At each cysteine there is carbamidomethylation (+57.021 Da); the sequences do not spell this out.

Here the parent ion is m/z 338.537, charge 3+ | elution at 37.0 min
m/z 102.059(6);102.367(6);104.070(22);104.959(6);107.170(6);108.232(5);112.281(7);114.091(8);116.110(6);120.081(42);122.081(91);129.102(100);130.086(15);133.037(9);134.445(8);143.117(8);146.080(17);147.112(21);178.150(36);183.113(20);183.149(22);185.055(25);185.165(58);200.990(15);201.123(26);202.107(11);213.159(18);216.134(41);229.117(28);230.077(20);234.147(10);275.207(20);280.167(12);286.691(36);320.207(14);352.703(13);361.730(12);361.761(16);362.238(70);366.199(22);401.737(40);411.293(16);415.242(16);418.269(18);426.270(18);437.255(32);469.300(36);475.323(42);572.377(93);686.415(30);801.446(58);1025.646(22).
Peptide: VLDNPLSKK
Probability: 99%
Chemical formula: C45H80N12O14
Share of listed intensity explained: 43%
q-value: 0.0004
Measured neutral mass: 1012.589 Da
Order not shown by the fragments: V1-L2
Assigned peaks: 129.102 [y1-H2O], 572.377 [y5], 362.238 [y3], 801.446 [y7], 185.165 [a2], 475.323 [y4], 286.691 [y5^2+], 686.415 [y6], 147.112 [y1], 275.207 [y2], 426.270 [int PLSK], 213.159 [b2], 130.086 [y1-NH3]

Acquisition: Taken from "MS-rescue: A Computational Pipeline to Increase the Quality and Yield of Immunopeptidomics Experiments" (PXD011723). The sample is from Homo sapiens. Sample details: strain: Jurkat; material: cells; health: T-cell acute lymphoblastic leukemia; treatment: lysis with Triton X-100; dose: 0.113% (w/v); detergent concentration: high relative to critical micelle concentration; extract: HLA class I immunoprecipitation (W6/32); fraction: pooled odd fractions. Was there a digestion step? No, the peptides were measured without protease treatment. Source instrument: Orbitrap Fusion Lumos.